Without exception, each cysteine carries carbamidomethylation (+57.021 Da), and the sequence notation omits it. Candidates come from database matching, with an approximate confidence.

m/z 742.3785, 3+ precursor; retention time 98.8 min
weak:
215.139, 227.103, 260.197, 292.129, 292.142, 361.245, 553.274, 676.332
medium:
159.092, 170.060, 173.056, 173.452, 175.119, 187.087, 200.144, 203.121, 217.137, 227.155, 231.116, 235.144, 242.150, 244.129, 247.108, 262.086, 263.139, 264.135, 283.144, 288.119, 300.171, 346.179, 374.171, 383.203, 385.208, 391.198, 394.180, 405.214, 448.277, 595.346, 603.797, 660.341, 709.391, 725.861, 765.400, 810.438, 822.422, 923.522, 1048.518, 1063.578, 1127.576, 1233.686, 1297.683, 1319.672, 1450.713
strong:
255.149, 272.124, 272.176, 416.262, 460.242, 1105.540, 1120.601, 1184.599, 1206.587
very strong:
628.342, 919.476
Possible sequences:
1) DGVIQYVMLTGEPGHPDAVAR [very likely, 90%]
Monoisotopic mass: 2224.0947 Da
Mass error: +8.5 ppm
Cleavages seen: 15 of 20
From protein: D-galactose/methyl-galactoside binding periplasmic protein MglB (mglB, D5RD12)
Position in protein: 173-193
Fragment assignments: b2 = 173.056, y1 = 175.119, int VM-CO = 203.121, int LT = 215.139, int EP = 227.103, int VM = 231.116, int YV-CO = 235.144, int IQ = 242.150, a3 = 244.129, int YV = 263.139, int QY-CO = 264.135, b3 = 272.124, int TGE = 288.119, int QY = 292.129, int PGH = 292.142, int MLT = 346.179, y7²⁺ = 383.203, b4 = 385.208, int QYV = 391.198, int YVM = 394.180, int IQY = 405.214, y4 = 416.262, y9²⁺ = 460.242, y11²⁺ = 553.274, y12²⁺ = 603.797, y6 = 628.342, y13²⁺ = 660.341, b6 = 676.332, y14²⁺ = 725.861, y7 = 765.400, y8 = 822.422, y9 = 919.476, y10 = 1048.518, y11 = 1105.540, y12 = 1206.587, y13 = 1319.672, y14 = 1450.713

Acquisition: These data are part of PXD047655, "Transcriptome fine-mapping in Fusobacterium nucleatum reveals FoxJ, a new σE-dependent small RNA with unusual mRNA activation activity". Sample: Fusobacterium nucleatum subsp. nucleatum ATCC 23726. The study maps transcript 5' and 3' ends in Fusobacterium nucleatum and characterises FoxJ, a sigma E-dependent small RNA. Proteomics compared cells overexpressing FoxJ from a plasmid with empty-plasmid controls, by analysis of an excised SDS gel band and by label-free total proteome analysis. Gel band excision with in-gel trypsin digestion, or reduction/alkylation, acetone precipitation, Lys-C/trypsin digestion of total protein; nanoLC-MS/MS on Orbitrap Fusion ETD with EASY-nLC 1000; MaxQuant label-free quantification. Conditions of this sample: strain: ATCC 23726; material: cells; genome: NZ_CP028109.1. For digestion, trypsin was used. Instrument: Orbitrap Fusion; fragmentation: HCD.